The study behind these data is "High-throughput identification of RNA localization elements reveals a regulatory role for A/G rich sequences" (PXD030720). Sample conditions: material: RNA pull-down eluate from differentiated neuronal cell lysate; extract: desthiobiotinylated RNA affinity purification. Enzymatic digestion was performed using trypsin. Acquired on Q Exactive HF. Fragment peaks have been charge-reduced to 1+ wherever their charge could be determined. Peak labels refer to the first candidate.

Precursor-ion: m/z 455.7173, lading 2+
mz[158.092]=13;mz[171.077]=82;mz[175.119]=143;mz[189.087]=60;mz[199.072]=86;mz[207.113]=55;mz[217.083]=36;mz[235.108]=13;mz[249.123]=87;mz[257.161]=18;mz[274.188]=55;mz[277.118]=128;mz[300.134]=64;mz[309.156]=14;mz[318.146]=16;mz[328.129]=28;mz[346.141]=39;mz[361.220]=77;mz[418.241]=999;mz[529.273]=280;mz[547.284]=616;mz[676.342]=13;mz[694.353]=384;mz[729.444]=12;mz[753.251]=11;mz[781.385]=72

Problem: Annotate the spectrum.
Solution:
y4+ 418.241
y5+ 547.284
y6+ 694.353
y5-H2O+ 529.273
y1+ 175.119
FE internal 277.118
FE-CO internal 249.123
b2-H2O+ 199.072
y3+ 361.220
y7+ 781.385
a2+ 189.087
y2+ 274.188
SF-CO internal 207.113
b3-H2O+ 346.141
b2+ 217.083
y2-NH3+ 257.161
y1-NH3+ 158.092
y6-H2O+ 676.342
SF internal 235.108

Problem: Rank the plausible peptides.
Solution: ESFEGSVR - 0.99

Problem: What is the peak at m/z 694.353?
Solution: The ion at m/z 694.353 is y6+, corresponding to the last 6 residues (FEGSVR), charge 1+.